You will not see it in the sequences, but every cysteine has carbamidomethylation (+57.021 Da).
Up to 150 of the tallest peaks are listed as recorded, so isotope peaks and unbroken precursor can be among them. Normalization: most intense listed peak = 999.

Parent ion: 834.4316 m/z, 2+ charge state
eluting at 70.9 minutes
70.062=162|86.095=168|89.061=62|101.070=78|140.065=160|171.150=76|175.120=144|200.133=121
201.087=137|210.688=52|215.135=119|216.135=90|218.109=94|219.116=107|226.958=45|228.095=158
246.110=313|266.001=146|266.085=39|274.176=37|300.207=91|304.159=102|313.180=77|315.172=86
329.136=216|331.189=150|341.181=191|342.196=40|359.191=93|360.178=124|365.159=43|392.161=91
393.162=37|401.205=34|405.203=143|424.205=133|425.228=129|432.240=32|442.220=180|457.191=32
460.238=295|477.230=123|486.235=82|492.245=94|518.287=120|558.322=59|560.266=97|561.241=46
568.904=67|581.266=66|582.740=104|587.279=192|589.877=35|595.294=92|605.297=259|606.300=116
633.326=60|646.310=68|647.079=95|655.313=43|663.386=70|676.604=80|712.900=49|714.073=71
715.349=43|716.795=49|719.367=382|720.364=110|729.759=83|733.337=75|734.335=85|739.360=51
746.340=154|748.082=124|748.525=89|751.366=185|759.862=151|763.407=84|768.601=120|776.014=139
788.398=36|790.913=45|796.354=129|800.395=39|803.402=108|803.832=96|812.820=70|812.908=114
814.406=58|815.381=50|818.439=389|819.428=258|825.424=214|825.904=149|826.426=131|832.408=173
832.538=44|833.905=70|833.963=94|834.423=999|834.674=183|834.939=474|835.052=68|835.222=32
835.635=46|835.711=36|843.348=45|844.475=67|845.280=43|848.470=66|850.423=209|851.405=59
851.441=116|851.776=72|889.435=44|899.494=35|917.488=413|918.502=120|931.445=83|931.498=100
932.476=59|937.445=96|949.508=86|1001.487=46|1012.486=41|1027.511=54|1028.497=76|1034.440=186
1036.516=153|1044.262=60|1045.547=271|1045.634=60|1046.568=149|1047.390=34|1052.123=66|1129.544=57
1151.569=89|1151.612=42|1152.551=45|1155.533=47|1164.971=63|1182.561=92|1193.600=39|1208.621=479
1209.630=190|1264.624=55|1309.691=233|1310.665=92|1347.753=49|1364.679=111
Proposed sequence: SGTLTYQVVSNLTER
Est. probability: 0.99
Mods: none
Elemental formula: C71H118N20O26
Explained intensity: 39%
Bond coverage: 13 of 14
Source protein: Succinate--CoA ligase [ADP-forming] subunit alpha (sucD, I3R7E4)
Protein positions: 154-168
Precursor neutral mass: 1666.849 Da
Peak annotations: 86.095 Imm-L/I, 101.070 Imm-Q, 175.120 y1, 218.109 a3, 228.095 b3-H2O, 246.110 b3, 304.159 y2, 341.181 b4-H2O, 359.191 b4, 401.205 y7-NH3++, 405.203 y3, 432.240 a5, 442.220 b5-H2O, 460.238 b5, 492.245 internal-TYQV, 518.287 y4, 605.297 b6-H2O, 606.300 b6-H2O 13C, 719.367 y6, 720.364 y6 13C, 733.337 b7-H2O, 734.335 b7-NH3, 751.366 b7, 790.913 y14++, 818.439 y7, 825.424 prec-H2O++, 825.904 prec-NH3++, 832.408 b8-H2O, 850.423 b8, 899.494 y8-H2O, 917.488 y8, 931.498 b9-H2O, 932.476 b9-NH3, 949.508 b9, 1036.516 b10, 1045.547 y9, 1208.621 y10, 1209.630 y10 13C, 1309.691 y11, 1364.679 b13

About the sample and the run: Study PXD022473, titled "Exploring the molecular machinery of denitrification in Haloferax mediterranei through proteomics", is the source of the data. The specimen is from Haloferax mediterranei ATCC 33500. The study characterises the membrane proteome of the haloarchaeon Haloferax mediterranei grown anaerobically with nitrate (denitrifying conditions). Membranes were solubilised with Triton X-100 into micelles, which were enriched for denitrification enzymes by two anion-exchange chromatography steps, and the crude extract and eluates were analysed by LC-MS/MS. Recorded for this sample: strain: R-4 (ATCC 33500); material: membrane fraction (detergent micelles); genotype: wild type; treatment: anaerobic with 50 mM nitrate (denitrifying); time: 6 days anaerobic incubation; medium: 20% salt water with 0.5% yeast extract; extract: Triton X-100 solubilised membrane proteins; method: reversed-phase peptide LC, positive ESI QTOF, Auto MS/MS. Enzyme: trypsin. The peptide ions were fragmented by CID.